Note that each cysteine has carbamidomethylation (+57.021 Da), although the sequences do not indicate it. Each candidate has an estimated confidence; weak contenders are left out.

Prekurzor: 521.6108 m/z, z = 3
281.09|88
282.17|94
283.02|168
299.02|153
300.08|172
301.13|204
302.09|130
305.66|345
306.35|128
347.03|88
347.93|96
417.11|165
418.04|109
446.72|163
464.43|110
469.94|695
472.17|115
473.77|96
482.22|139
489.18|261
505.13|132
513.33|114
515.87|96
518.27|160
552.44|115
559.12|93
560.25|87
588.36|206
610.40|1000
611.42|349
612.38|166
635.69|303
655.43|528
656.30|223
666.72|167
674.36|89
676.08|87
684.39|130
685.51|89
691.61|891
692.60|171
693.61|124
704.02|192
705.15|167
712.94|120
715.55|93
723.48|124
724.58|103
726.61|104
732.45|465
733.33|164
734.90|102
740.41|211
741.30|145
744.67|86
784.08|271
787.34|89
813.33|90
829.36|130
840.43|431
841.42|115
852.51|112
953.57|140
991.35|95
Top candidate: VGPGGEITELPASAHK
Probability: 99%
Molecular formula: C68H111N19O23
Monoisotopic mass: 1561.8100 Da
Precursor mass error: +0.4 ppm
Source protein: Transcription termination factor 1 (TTF1, Q15361)
Species: Homo sapiens
Order taken from the database: G4-T8, L10-P11, A12-K16
Fragment matches: {"y6++ or b7++": 305.66, "y14+++": 469.94, "y5+": 513.33, "precursor-H2O+++": 515.87, "y6+ or b7+": 610.40, "y13++": 655.43, "y14++": 704.02, "y7+": 723.48, "y15++": 732.45, "b9+": 840.43, "b9+ iso1": 841.42, "y8+": 852.51, "y9+ or b10+": 953.57}

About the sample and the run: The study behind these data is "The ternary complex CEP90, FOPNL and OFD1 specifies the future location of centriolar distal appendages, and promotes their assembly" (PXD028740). Species sampled: Homo sapiens. Sample details: strain: HEK293 Flp-In T-REx; material: centrosome-nucleus complexes; extract: streptavidin pull-down (BioID). Proteolysis was carried out with trypsin. Spectra from Orbitrap Fusion, fragmentation method CID. Fragment masses are of low resolution, good to about 0.5 m/z.